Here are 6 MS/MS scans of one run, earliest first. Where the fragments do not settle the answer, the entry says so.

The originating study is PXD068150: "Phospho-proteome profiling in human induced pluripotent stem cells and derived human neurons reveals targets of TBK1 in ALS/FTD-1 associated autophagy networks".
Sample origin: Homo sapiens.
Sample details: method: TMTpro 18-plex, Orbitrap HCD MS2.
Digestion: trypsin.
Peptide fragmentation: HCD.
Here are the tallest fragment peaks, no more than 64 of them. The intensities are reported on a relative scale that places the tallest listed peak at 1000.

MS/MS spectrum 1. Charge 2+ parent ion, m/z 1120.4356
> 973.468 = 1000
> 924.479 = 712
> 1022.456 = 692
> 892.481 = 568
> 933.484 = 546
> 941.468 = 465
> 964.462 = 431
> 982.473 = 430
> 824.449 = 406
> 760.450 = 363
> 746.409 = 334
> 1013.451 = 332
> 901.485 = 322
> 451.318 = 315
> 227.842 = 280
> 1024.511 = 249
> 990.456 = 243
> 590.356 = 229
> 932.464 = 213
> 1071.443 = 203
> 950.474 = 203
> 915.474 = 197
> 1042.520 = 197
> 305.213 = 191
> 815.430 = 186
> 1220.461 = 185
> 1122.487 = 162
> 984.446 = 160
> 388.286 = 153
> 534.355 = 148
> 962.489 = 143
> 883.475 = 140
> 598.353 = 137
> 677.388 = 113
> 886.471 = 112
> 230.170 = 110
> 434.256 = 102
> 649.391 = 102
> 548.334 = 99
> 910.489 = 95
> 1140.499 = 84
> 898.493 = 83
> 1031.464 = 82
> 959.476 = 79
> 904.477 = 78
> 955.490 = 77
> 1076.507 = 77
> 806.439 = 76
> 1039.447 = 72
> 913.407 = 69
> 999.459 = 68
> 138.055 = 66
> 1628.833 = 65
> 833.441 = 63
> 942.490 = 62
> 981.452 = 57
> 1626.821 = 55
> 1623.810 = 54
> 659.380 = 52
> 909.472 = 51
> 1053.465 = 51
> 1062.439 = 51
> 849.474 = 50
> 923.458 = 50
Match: (+304.21)-ERSS(+79.97)S(+79.97)AS(+79.97)S(+79.97)PEM(+15.99)K(+304.21) (prob. 0.75); else (+304.21)-ERS(+79.97)SS(+79.97)AS(+79.97)S(+79.97)PEM(+15.99)K(+304.21) (prob. 0.10); else something unlisted (prob. 0.15)
Same sequence; the site is what is uncertain.
Source protein: Serine/arginine repetitive matrix protein 2 (SRRM2, Q9UQ35)
Peak labels (top candidate): 305.213 intact tag, 434.256 b1, 451.318 y1, 534.355 y2-CH4SO, 590.356 b2, 598.353 y2, 649.391 a3, 659.380 b3-H2O, 677.388 b3, 746.409 b4-H3PO4, 760.450 y4-CH4SO, 806.439 y4-H2O, 824.449 y4, 913.407 b5-H3PO4, 984.446 b6-H3PO4, 1071.443 parent-H3PO4^2+

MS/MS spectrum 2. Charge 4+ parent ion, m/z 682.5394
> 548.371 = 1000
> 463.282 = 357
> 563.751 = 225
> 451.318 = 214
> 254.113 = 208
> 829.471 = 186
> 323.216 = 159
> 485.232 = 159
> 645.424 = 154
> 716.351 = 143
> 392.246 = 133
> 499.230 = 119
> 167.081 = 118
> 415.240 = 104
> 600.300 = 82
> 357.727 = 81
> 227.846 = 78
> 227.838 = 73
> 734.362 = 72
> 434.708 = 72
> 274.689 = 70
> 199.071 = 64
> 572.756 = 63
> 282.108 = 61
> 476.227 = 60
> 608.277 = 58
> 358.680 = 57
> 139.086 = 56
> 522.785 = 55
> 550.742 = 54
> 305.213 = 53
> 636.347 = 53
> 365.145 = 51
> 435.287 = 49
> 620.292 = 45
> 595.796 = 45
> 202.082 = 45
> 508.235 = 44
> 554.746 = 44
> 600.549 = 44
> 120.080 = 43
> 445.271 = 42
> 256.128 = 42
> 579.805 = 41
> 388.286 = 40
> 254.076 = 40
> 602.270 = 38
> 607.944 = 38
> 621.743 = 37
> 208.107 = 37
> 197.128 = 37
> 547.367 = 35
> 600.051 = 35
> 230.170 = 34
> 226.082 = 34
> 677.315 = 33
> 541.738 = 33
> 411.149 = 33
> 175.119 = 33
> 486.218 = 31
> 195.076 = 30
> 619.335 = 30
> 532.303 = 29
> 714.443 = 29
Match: (+304.21)-SASS(+79.97)DTS(+79.97)EELNSQDS(+79.97)PPK(+304.21) (prob. 0.25); else (+304.21)-SAS(+79.97)SDTS(+79.97)EELNSQDS(+79.97)PPK(+304.21) (prob. 0.20); else (+304.21)-SASS(+79.97)DT(+79.97)SEELNSQDS(+79.97)PPK(+304.21) (prob. 0.15); else (+304.21)-SAS(+79.97)SDT(+79.97)SEELNSQDS(+79.97)PPK(+304.21) (prob. 0.15); else something unlisted (prob. 0.25)
Same sequence; the site is what is uncertain.
Peak labels (top candidate): 202.082 internal NS, 274.689 y2^2+, 305.213 intact tag, 323.216 y3^2+, 357.727 y4-H3PO4^2+, 392.246 b1, 415.240 y5-H3PO4^2+, 435.287 a2, 445.271 b2-H2O, 451.318 y1, 463.282 b2, 486.218 internal EELN, 522.785 y7-H3PO4^2+, 532.303 b3-H2O, 548.371 y2, 579.805 y8-H3PO4^2+, 619.335 b4-H3PO4, 636.347 y9-H3PO4^2+, 645.424 y3, 714.443 y4-H3PO4, 734.362 b5-H3PO4, 829.471 y5-H3PO4

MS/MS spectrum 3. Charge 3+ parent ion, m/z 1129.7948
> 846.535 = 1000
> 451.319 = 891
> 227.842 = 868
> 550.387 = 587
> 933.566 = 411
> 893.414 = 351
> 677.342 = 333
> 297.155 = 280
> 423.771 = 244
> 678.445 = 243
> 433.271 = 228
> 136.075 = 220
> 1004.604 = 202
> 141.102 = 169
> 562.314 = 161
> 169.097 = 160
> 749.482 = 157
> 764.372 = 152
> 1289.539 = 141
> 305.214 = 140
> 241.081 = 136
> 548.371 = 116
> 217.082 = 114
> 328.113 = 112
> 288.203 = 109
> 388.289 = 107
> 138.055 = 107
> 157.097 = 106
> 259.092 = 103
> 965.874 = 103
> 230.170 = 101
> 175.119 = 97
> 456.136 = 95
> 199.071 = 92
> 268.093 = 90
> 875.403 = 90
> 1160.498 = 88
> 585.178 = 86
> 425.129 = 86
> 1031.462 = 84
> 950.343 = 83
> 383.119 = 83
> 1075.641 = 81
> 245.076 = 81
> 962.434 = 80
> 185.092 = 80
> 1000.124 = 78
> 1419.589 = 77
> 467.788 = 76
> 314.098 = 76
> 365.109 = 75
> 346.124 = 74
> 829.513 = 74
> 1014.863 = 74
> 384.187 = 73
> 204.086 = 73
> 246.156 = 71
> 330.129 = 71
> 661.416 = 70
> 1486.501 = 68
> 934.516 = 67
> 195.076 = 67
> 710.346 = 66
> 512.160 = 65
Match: (+304.21)-QEDSES(+79.97)S(+79.97)EEES(+79.97)DSEEAAASPAQVK(+304.21) (prob. 0.35); else (+304.21)-QEDSES(+79.97)S(+79.97)EEESDS(+79.97)EEAAASPAQVK(+304.21) (prob. 0.25); else (+304.21)-QEDSES(+79.97)SEEES(+79.97)DS(+79.97)EEAAASPAQVK(+304.21) (prob. 0.15); else (+304.21)-QEDSESS(+79.97)EEES(+79.97)DS(+79.97)EEAAASPAQVK(+304.21) (prob. 0.15)
Same sequence; the site is what is uncertain.
Source protein: Treacle protein (TCOF1, Q13428)
Peak labels (top candidate): 141.102 internal PA-CO, 157.097 internal SP-CO, 169.097 internal PA, 185.092 internal SP, 199.071 internal SE-H2O, 217.082 internal SE, 241.081 internal EE-H2O, 245.076 internal ED, 259.092 internal EE, 297.155 internal PAQ, 305.214 intact tag, 328.113 internal SEE-H2O, 330.129 internal EEA, 346.124 internal SEE, 384.187 internal SPAQ, 423.771 y5^2+, 433.271 b1, 451.319 y1, 550.387 y2, 562.314 b2, 661.416 y3-NH3, 677.342 b3, 678.445 y3, 749.482 y4, 764.372 b4, 829.513 y5-NH3, 846.535 y5, 875.403 b5-H2O, 893.414 b5, 933.566 y6, 962.434 b6-H3PO4, 1004.604 y7, 1075.641 y8

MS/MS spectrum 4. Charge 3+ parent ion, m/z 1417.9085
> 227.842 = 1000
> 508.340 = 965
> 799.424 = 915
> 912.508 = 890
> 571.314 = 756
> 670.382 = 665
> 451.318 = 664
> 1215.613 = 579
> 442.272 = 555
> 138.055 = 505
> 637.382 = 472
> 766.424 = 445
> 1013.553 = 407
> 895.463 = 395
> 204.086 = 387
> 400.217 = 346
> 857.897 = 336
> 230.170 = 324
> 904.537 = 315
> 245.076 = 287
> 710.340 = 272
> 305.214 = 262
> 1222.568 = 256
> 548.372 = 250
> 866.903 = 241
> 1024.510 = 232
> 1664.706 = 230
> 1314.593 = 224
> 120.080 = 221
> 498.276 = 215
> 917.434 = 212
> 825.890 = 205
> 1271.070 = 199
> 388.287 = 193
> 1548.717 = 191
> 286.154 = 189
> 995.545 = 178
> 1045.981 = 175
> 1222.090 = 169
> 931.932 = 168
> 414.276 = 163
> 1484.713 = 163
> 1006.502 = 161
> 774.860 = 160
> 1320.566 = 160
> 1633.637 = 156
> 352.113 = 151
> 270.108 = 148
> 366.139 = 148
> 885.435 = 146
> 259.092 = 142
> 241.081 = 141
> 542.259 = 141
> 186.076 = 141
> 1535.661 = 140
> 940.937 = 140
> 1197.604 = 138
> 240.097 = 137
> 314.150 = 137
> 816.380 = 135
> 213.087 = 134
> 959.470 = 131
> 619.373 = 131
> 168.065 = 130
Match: (+304.21)-HEVEITSDGM(+15.99)ET(+79.97)TFIDSVEDS(+79.97)ES(+79.97)EEEEEGK(+304.21) (prob. 0.70); else (+304.21)-HEVEITSDGM(+15.99)ETT(+79.97)FIDSVEDS(+79.97)ES(+79.97)EEEEEGK(+304.21) (prob. 0.10); else (+304.21)-HEVEITSDGM(+15.99)ET(+79.97)TFIDS(+79.97)VEDSES(+79.97)EEEEEGK(+304.21) (prob. 0.10)
Same sequence; the site is what is uncertain.
Source protein: LINE-1 type transposase domain-containing protein 1 (L1TD1, Q5T7N2)
Peak labels (top candidate): 120.080 F immonium, 241.081 internal EE-H2O, 245.076 internal ED, 259.092 internal EE, 305.214 intact tag, 400.217 b4^2+, 414.276 a1, 442.272 b1, 451.318 y1, 498.276 b6-H2O^2+, 508.340 y2, 571.314 b2, 619.373 y3-H2O, 637.382 y3, 670.382 b3, 710.340 b10^2+, 766.424 y4, 774.860 b11^2+, 799.424 b4, 816.380 b12-H3PO4^2+, 866.903 b13-H3PO4^2+, 895.463 y5, 912.508 b5, 995.545 b6-H2O, 1006.502 y6-H2O, 1013.553 b6, 1024.510 y6, 1197.604 b8-H2O, 1215.613 b8, 1222.568 y8-H3PO4, 1484.713 b11-CH4SO, 1548.717 b11, 1633.637 y11-H3PO4

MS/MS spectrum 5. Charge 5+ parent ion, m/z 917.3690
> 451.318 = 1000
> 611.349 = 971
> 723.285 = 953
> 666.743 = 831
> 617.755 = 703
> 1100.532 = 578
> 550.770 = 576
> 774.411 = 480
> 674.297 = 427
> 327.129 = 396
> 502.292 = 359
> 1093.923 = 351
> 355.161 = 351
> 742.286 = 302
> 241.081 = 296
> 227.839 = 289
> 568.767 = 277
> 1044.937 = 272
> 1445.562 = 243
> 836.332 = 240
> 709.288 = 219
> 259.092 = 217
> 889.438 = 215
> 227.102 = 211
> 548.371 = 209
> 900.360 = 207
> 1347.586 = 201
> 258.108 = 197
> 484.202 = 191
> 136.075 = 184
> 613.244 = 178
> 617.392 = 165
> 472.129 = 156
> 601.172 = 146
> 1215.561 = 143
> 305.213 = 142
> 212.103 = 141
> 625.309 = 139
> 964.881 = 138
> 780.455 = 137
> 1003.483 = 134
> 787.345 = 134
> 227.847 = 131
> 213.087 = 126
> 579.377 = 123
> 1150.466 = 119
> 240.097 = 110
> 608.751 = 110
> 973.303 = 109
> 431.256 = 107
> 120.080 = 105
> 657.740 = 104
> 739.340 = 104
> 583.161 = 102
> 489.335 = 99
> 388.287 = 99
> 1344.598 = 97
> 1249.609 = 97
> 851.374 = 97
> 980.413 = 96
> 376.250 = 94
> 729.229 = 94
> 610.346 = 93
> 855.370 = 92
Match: (+304.21)-GS(+79.97)APHS(+79.97)ESDLPEQEEEILGS(+79.97)DDDEQEDPNDYC(+57.02)K(+304.21) (prob. 0.55); else (+304.21)-GS(+79.97)APHSES(+79.97)DLPEQEEEILGS(+79.97)DDDEQEDPNDYC(+57.02)K(+304.21) (prob. 0.40)
Same sequence; the site is what is uncertain.
Source protein: SRSF protein kinase 1 (SRPK1, Q96SB4)
Peak labels (top candidate): 136.075 Y immonium, 212.103 internal PN, 213.087 internal DP, 227.102 internal PE, 240.097 internal EQ-H2O, 241.081 internal EE-H2O, 258.108 internal EQ, 259.092 internal EE, 305.213 intact tag, 327.129 internal DPN, 355.161 internal PEQ, 431.256 b2-H3PO4, 451.318 y1, 484.202 internal PEQE, 502.292 b3-H3PO4, 550.770 y6^2+, 611.349 y2, 613.244 internal PEQEE, 617.755 b9-H3PO4^2+, 657.740 b9-H2O^2+, 666.743 b9^2+, 674.297 b10-H3PO4^2+, 723.285 b10^2+, 742.286 internal PEQEEE, 774.411 y3, 787.345 b12-H3PO4^2+, 836.332 b12^2+, 851.374 b13-H3PO4^2+, 889.438 y4, 900.360 b13^2+, 964.881 b14^2+, 980.413 b15-H3PO4^2+, 1003.483 y5, 1044.937 b16-H3PO4^2+, 1093.923 b16^2+, 1100.532 y6, 1150.466 b17^2+, 1215.561 y7, 1344.598 y8, 1347.586 b10-H3PO4, 1445.562 b10

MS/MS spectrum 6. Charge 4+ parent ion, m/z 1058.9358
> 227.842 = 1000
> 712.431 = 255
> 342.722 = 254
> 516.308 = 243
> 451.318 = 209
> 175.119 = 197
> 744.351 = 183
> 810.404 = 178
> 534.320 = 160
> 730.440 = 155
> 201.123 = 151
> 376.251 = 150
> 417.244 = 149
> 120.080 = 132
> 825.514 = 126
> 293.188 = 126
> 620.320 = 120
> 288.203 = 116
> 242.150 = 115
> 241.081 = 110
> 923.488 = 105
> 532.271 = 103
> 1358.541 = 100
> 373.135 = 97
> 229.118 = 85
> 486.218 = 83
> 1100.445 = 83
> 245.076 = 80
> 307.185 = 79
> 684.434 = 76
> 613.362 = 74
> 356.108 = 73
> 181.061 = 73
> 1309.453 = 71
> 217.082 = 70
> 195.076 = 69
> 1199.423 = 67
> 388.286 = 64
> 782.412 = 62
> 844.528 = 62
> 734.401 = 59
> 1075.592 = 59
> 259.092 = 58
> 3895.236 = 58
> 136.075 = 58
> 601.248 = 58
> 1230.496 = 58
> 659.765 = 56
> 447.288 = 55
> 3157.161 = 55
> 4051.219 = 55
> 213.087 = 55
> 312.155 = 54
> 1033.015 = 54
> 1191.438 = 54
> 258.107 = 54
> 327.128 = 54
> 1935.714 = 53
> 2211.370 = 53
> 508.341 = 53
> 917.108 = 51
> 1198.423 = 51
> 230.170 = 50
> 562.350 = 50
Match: (+304.21)-AAS(+79.97)PVLQEDIDIEGVQSEGQDNGAEDS(+79.97)GDT(+79.97)EDELR (prob. 0.75); else (+304.21)-AAS(+79.97)PVLQEDIDIEGVQS(+79.97)EGQDNGAEDSGDT(+79.97)EDELR (prob. 0.10); else something unlisted (prob. 0.15)
Same sequence; the site is what is uncertain.
Source protein: DNA repair protein XRCC1 (XRCC1, P18887)
Peak labels (top candidate): 175.119 y1, 258.107 internal GAE, 288.203 y2, 373.135 internal QED, 376.251 b1, 417.244 y3, 447.288 b2, 486.218 internal LQED, 516.308 b3-H3PO4, 532.271 y4, 613.362 b4-H3PO4, 712.431 b5-H3PO4, 744.351 y6-H3PO4, 782.412 a5, 810.404 b5, 825.514 b6-H3PO4, 923.488 b6, 1198.423 y10-H3PO4, 1199.423 y10-H3PO4 isotope